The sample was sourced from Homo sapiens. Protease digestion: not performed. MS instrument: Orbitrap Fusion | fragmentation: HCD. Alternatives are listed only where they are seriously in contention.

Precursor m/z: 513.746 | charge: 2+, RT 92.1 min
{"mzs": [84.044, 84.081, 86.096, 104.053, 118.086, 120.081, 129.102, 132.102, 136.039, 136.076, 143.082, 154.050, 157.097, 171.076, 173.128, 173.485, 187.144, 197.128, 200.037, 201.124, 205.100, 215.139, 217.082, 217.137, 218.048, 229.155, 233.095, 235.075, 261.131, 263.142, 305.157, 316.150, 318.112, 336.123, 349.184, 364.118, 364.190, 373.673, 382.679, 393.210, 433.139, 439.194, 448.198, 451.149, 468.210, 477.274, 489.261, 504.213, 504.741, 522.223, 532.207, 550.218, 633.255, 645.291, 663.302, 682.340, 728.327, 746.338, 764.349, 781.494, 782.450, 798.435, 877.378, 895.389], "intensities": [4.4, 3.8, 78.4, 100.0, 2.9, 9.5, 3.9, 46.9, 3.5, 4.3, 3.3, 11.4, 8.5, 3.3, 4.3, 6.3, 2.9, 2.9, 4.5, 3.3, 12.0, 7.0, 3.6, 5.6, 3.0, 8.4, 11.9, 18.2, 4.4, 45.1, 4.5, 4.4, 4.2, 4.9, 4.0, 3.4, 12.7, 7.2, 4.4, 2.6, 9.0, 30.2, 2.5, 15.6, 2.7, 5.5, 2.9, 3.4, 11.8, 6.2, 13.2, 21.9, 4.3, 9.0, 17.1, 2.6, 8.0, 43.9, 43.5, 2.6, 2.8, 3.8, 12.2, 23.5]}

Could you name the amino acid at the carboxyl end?
Leucine or isoleucine (L/I).

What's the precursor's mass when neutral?
It comes to 1025.477 Da, via (m/z − 1.00728) × 2.

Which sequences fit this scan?
SM[Oxidation]TDVLTML - very strong

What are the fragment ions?
132.102 y1
263.142 y2
364.190 y3
477.274 y4
235.075 b2
336.123 b3
451.149 b4
550.218 b5
663.302 b6
764.349 b7
895.389 b8
171.076 b2-CH4SO
318.112 b3-H2O
433.139 b4-H2O
532.207 b5-H2O
645.291 b6-H2O
746.338 b7-H2O
877.378 b8-H2O
522.223 a5
504.741 precursor-H2O^2+
187.144 int(LT-CO)
197.128 int(LT-H2O)
205.100 int(TM-CO)
215.139 int(LT)
217.082 int(TD)
233.095 int(TM)
316.150 int(TDV)
364.118 int(M[Oxidation]TD)
86.096 imm L/I
104.053 imm M

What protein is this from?
Sickle tail protein homolog (KIAA1217, Q5T5P2), residues 809 to 817.